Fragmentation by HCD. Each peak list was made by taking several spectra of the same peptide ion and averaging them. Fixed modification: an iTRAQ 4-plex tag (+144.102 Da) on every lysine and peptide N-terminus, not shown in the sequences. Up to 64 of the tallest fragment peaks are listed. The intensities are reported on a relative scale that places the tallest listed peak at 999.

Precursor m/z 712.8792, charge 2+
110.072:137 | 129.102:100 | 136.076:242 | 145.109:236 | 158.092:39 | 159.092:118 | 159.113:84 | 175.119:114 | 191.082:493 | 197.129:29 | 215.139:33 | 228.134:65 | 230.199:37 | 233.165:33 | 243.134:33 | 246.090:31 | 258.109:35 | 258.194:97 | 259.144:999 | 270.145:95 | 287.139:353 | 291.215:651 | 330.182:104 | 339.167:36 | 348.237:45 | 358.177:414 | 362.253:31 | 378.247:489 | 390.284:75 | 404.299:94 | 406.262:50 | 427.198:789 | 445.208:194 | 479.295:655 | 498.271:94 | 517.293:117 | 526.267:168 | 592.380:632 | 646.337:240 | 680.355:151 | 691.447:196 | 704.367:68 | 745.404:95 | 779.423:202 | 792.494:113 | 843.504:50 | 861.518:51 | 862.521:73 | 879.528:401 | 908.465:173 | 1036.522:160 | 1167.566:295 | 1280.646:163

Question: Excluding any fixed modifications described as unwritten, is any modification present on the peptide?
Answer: No, nothing to report.

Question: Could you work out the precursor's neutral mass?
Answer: With 1.00728 as the proton mass, (m/z − 1.00728) × 2 = 1423.744 Da.

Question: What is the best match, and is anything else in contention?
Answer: IMQEVMNIFR
Certainty: secure, 99%

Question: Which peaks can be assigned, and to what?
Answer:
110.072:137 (n/a) | 129.102:100 (n/a) | 136.076:242 (n/a) | 145.109:236 (whole tag) | 158.092:39 (y1-NH3) | 159.092:118 (n/a) | 159.113:84 (n/a) | 175.119:114 (y1) | 191.082:493 (n/a) | 197.129:29 (n/a) | 215.139:33 (n/a) | 228.134:65 (n/a) | 230.199:37 (a1) | 233.165:33 (n/a) | 243.134:33 (n/a) | 246.090:31 (n/a) | 258.109:35 (n/a) | 258.194:97 (b1) | 259.144:999 (n/a) | 270.145:95 (n/a) | 287.139:353 (n/a) | 291.215:651 (n/a) | 330.182:104 (n/a) | 339.167:36 (n/a) | 348.237:45 (n/a) | 358.177:414 (n/a) | 362.253:31 (n/a) | 378.247:489 (n/a) | 390.284:75 (n/a) | 404.299:94 (n/a) | 406.262:50 (n/a) | 427.198:789 (n/a) | 445.208:194 (n/a) | 479.295:655 (n/a) | 498.271:94 (n/a) | 517.293:117 (b3) | 526.267:168 (n/a) | 592.380:632 (n/a) | 646.337:240 (b4) | 680.355:151 (y5) | 691.447:196 (n/a) | 704.367:68 (precursor-NH3++) | 745.404:95 (b5) | 779.423:202 (y6) | 792.494:113 (n/a) | 843.504:50 (n/a) | 861.518:51 (n/a) | 862.521:73 (n/a) | 879.528:401 (n/a) | 908.465:173 (y7) | 1036.522:160 (y8) | 1167.566:295 (y9) | 1280.646:163 (n/a)

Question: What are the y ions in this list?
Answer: y1, y5, y6, y7, y8 and y9.